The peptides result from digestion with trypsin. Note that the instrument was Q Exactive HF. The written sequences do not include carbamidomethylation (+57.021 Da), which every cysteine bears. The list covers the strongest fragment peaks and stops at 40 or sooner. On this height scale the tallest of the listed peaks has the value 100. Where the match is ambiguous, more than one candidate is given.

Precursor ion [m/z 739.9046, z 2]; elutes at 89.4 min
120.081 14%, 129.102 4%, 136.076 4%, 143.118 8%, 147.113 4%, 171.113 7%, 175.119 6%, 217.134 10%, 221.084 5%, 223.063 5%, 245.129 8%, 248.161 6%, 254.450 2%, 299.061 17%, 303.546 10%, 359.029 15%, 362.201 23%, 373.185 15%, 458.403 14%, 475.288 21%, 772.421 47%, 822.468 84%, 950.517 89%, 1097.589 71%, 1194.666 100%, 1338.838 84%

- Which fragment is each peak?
  1194.666 y10
950.517 y8
822.468 y7
1097.589 y9
362.201 y3
475.288 y4
373.185 internal PFQ
120.081 imm F
217.134 internal PF-CO
143.118 a2
245.129 internal PF
171.113 b2
248.161 y2
129.102 y1-H2O
147.113 y1

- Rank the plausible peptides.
  GLNPFQSLFLNTK
Reliability: near certain, 99%

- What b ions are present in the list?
  b2.

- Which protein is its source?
  DNA-directed RNA polymerase subunit beta' N-terminal section (rpoC1A, Q8HUG9), residues 171 to 183; the same sequence is also encoded elsewhere (other genes: 1).

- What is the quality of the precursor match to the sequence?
  Calc. m/z 739.9037, error +1.2 ppm.